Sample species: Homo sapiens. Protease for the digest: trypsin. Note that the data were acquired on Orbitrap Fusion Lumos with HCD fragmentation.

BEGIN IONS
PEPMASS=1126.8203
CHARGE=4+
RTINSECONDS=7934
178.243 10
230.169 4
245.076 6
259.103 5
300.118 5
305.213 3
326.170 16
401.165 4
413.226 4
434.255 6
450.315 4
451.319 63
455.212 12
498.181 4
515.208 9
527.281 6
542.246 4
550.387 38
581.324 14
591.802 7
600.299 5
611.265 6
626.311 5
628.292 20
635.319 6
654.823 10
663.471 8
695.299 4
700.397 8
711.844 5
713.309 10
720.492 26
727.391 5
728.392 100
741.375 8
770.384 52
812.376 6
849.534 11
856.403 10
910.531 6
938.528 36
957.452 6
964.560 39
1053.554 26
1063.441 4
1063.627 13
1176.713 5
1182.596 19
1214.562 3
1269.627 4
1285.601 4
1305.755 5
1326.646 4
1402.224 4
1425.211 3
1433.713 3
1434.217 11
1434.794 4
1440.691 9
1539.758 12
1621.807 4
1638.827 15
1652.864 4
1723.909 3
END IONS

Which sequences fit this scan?
[+304.2071]-EFFPLDESGNVVPSDTNILDTWAAM[+15.9949]EELVDEGLVK[+304.2071] (99%)

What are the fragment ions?
m/z 245.08: int(DE)
m/z 259.10: int(SGN)
m/z 300.12: int(PSD)
m/z 305.21: intact tag
m/z 326.17: int(PLD)
m/z 401.17: int(PSDT)
m/z 434.26: b_1
m/z 451.32: y_1
m/z 455.21: int(PLDE)
m/z 515.21: int(PSDTN)
m/z 542.25: int(PLDES)
m/z 550.39: y_2
m/z 581.32: b_2
m/z 628.29: int(PSDTNI)
m/z 663.47: y_3
m/z 700.40: a_3
m/z 720.49: y_4
m/z 728.39: b_3
m/z 849.53: y_5
m/z 910.53: a_5
m/z 938.53: b_5
m/z 964.56: y_6
m/z 1053.55: b_6
m/z 1063.63: y_7
m/z 1176.71: y_8
m/z 1182.60: b_7
m/z 1269.63: b_8
m/z 1305.76: y_9
m/z 1326.65: b_9
m/z 1425.21: y_23-17(2+)
m/z 1433.71: y_23(2+)
m/z 1434.22: y_23(2+)+i
m/z 1434.79: y_10
m/z 1440.69: b_10
m/z 1539.76: b_11
m/z 1621.81: b_12-17
m/z 1638.83: b_12
m/z 1652.86: y_12
m/z 1723.91: y_13

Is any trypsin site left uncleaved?
None were missed.

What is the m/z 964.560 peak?
What appears at m/z 964.560 is y_6, namely the last 6 residues (DEGLVK), charge 1+.

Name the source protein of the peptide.
Aldo-keto reductase family 1 member B1 (AKR1B1, P15121), residues 121 to 155.

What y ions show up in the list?
y1, y2, y3, y4, y5, y6, y7, y8, y9, y10, y12, y13 and y23.